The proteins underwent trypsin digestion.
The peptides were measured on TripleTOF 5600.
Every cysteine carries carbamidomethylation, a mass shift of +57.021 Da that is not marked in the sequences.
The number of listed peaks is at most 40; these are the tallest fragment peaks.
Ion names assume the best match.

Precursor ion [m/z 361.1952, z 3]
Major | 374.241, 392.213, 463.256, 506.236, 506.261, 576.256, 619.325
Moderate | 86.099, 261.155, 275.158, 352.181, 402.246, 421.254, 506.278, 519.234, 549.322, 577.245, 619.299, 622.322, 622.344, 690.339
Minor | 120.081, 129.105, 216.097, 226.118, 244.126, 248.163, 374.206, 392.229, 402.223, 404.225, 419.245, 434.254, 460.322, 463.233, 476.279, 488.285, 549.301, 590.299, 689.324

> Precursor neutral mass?
1080.564 Da, the result of (m/z minus 1.00728) times 3.

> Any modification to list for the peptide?
No reportable modification.

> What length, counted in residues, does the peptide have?
A total of 10 residues.

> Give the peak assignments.
248.163 -> y2 | 392.213 -> y4 | 463.256 -> y5 | 463.233 -> y9^2 | 506.236 -> b4 | 619.325 -> b5 | 374.206 -> y4-18 | 216.097 -> AGS internal | 86.099 -> immonium L/I

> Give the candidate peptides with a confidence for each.
RAYDIAGSTK
Assignment confidence: probable

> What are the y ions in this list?
y2, y4, y5 and y9.

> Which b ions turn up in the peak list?
b4 and b5.

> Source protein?
DNA topoisomerase 2-alpha (TOP2A, P11388), residues 242 to 251.

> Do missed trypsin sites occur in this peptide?
Yes, 1; the enzyme did not cut after R1.